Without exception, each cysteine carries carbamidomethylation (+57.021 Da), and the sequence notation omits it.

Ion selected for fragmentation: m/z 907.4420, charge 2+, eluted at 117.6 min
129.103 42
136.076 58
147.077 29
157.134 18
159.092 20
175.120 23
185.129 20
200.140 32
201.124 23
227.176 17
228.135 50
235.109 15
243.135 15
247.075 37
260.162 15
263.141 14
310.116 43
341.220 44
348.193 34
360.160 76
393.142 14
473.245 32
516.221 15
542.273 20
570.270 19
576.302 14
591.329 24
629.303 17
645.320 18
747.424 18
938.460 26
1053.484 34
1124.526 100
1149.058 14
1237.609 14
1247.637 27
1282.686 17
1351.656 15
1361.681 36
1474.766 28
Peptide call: ALYDNIADSADELTFR
Reliability: 0.99
Share of listed intensity explained: 32% | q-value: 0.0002 | Residues the ladder does not order: A1-L2, S9-F15
Ions assigned: y1 at 175.12, y8 at 938.46, y9 at 1053.48, y10 at 1124.53, y11 at 1237.61, y12 at 1351.66, b2 at 185.13, b3 at 348.19, a2 at 157.13, int(YDN) at 393.14, Imm-Y at 136.08

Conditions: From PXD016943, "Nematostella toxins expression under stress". This sample is of Nematostella vectensis origin. Experimental condition: material: whole polyps (3 females pooled); strain: North Carolina population; treatment: control (20 °C, normal conditions). Protease used: trypsin. Mass spectrometer: Q Exactive. Fragmentation method: HCD.